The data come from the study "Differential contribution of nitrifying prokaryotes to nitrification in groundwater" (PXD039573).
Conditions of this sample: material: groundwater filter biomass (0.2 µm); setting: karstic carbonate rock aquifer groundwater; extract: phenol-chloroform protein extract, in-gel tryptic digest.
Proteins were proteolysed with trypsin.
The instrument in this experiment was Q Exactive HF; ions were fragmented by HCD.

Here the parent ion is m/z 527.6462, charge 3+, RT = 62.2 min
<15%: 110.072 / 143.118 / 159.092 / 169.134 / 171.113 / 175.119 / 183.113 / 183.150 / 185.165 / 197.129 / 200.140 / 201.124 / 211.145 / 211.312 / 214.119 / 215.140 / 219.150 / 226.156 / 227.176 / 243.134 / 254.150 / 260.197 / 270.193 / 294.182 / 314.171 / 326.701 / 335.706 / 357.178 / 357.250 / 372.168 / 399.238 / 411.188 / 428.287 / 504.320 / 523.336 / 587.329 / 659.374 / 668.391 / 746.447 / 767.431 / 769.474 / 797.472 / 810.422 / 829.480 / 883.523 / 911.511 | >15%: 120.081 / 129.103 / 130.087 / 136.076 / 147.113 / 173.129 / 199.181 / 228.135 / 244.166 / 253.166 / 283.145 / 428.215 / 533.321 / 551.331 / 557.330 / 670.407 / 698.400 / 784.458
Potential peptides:
  IRPPSFVNLEALPK (0.99)
Formula: C74H121N19O19 | Monoisotopic mass: 1579.9086 Da | Share of listed intensity explained: 72% | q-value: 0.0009
Peak labels:
mz,ion
147.11,y1
244.17,y2
357.25,y3
428.29,y4
557.33,y5
784.46,y7
883.52,y8
270.19,b2
551.33,b5
698.40,b6
797.47,b7
399.24,b7^2+
911.51,b8
129.10,y1-H2O
130.09,y1-NH3
226.16,y2-H2O
767.43,y7-NH3
253.17,b2-NH3
175.12,b3-H2O^2+
533.32,b5-H2O
523.34,a5
670.41,a6
769.47,a7
183.15,int(LP-CO)
200.14,int(NL-CO)
211.15,int(LP)
214.12,int(VN)
215.14,int(LE-CO)
228.14,int(NL)
243.13,int(LE)
314.17,int(LEA)
357.18,int(NLE)
428.22,int(NLEA)
120.08,imm(F)